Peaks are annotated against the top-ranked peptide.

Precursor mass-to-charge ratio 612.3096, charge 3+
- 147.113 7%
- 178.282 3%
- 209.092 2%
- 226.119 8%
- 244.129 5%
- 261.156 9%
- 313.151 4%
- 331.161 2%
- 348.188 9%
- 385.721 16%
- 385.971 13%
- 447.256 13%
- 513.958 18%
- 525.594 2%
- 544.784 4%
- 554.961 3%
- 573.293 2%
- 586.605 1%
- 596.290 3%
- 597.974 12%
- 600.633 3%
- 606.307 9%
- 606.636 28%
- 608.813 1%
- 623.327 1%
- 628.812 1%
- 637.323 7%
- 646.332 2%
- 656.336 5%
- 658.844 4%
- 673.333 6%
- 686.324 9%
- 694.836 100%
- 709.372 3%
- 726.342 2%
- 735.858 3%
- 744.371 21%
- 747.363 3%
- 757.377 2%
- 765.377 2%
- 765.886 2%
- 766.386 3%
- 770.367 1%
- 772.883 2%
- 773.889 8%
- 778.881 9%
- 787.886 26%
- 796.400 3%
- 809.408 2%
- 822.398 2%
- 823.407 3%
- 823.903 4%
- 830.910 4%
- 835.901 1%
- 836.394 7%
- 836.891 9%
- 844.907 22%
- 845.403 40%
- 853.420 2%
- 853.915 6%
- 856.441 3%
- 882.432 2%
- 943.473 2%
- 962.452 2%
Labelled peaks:
m/z 147.11: y(1)
m/z 244.13: y(2)-NH3
m/z 261.16: y(2)
m/z 331.16: y(3)-NH3
m/z 348.19: y(3)
m/z 447.26: y(4)
m/z 544.78: b(8)++
m/z 554.96: y(14)+++
m/z 573.29: b(9)++
m/z 596.29: b(4)-NH3
m/z 606.31: p-H2O+++
m/z 606.64: p-NH3+++
m/z 628.81: b(10)-NH3++
m/z 637.32: b(10)++
m/z 686.32: b(11)-NH3++
m/z 694.84: b(11)++
m/z 709.37: b(5)-NH3
m/z 735.86: b(12)-NH3++
m/z 744.37: b(12)++
m/z 747.36: y(7)
m/z 778.88: b(13)-H2O++
m/z 787.89: b(13)++
m/z 835.90: b(14)-H2O++
m/z 836.39: b(14)-NH3++
m/z 836.89: b(14)-NH3++ iso1
m/z 844.91: b(14)++
m/z 845.40: b(14)++ iso1
m/z 856.44: b(6)-NH3
m/z 943.47: b(7)-NH3
m/z 962.45: y(9)
Best match: [Carbamyl]-ERQRLFSQGQDVSNK
Estimated confidence: uncertain
Measured neutral mass: 1833.907 Da

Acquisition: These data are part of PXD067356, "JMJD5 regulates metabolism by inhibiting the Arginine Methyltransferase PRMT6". Species listed for the study: Homo sapiens and Mus musculus. Sample conditions: genotype: JMJD5 catalytically dead mutant. Protease: trypsin. Fragment spectra were generated by HCD and measured on Orbitrap Fusion Lumos.